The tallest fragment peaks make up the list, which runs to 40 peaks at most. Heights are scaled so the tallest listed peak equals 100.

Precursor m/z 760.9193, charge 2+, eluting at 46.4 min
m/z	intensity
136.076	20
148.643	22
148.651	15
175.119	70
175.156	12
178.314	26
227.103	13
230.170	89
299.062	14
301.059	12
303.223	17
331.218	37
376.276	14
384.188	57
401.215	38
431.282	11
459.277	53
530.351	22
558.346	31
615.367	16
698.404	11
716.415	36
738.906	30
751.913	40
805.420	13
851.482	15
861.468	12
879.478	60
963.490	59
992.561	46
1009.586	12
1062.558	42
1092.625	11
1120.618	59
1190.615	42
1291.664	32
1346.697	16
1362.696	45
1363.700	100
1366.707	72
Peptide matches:
1) (+229.16)-TQVGTYLQPER, 99%
Mods: a TMT 6/10/11-plex tag on the N-terminus
Molecular formula: C64[13C]4H110N17[15N]O21
Calculated monoisotopic mass: 1519.8197 Da
Precursor error: +2.8 ppm
Explained intensity: 69%
Cleavages seen: 9 of 10
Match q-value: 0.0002
Protein match: Mitotic checkpoint protein BUB3.1 (BUB3.1, Q9LJN8)
Location: 136-146
Organism: Arabidopsis thaliana
Fragment assignments: 230.170 = intact tag; 175.119 = y1; 879.478 = b6; 1120.618 = b8; 963.490 = y8; 384.188 = y3-NH3; 459.277 = b2; 992.561 = b7; 1062.558 = y9; 1190.615 = y10; 751.913 = precursor-H2O(2+); 401.215 = y3; 331.218 = b1; 716.415 = b5; 558.346 = b3; 530.351 = a3; 136.076 = imm. Y; 303.223 = a1; 615.367 = b4; 851.482 = a6; 805.420 = y6; 227.103 = int(PE); 861.468 = b6-H2O; 1092.625 = a8; 698.404 = b5-H2O; 431.282 = a2

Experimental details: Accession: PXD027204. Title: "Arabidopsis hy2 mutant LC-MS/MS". The sample was prepared from Arabidopsis thaliana. Conditions of this sample: strain: Col-4; material: seedlings; genotype: wild type; medium: half-strength Murashige and Skoog, 1% sucrose, agar; fraction: 5. Protein cleavage by trypsin. Tandem mass spectra were obtained on Orbitrap Fusion Lumos by means of HCD fragmentation.